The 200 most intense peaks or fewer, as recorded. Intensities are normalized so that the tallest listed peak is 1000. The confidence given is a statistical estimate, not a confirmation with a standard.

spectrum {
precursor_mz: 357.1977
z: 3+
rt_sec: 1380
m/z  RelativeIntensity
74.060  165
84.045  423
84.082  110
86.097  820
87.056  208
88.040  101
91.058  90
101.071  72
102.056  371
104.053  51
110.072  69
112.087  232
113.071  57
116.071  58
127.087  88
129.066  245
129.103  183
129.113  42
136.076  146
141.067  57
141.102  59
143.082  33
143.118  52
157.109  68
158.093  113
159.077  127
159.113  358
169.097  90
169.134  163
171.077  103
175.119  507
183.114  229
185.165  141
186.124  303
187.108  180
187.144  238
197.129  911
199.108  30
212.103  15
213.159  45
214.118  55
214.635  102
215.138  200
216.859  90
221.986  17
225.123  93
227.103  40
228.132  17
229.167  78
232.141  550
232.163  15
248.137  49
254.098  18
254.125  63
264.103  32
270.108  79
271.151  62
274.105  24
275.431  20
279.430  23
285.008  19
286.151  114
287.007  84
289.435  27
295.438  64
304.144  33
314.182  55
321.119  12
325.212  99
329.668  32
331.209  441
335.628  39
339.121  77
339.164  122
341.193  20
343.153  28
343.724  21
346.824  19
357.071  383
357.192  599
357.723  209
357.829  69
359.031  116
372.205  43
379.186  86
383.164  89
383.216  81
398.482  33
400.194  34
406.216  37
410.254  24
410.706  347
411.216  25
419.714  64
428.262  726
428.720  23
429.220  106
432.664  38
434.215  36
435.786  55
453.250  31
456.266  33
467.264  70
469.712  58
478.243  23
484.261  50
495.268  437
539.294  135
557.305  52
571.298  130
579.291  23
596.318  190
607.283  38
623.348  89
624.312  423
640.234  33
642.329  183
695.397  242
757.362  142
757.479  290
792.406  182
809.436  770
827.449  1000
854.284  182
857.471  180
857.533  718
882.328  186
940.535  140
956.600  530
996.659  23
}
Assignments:
84.05  immonium E-H2O
86.10  immonium L/I
87.06  immonium N
102.06  a1
112.09  immonium R-NH3
129.11  immonium R
157.11  y1-H2O
158.09  y1-NH3
169.13  internal-PV-CO
175.12  y1
197.13  internal-PV
199.11  internal-EP-CO
214.64  y4²⁺
215.14  a2
225.12  b2-H2O
227.10  internal-EP
228.13  internal-IN
232.14  y2
248.14  b4-H2O²⁺
271.15  internal-NR
286.15  internal-RE
314.18  y3-NH3
331.21  y3
339.16  b3-H2O
400.19  internal-NRE
410.25  y4-H2O
411.22  b7-NH3²⁺
428.26  y4
495.27  b4-H2O
539.29  y5-H2O
557.31  y5
624.31  b5-H2O
695.40  y6-H2O
809.44  y7-H2O
827.45  y7
940.54  y8
ID: EINREPVGR (0.99)
Theoretical neutral mass: 1068.5676 Da | Cleavages seen: 7 of 8 | Source protein: NK-tumor recognition protein (NKTR, P30414)

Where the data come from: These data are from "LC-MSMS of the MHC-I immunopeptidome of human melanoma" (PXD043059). Sample organism: Homo sapiens. The workflow contained no protease digestion step. These spectra were measured on orbitrap.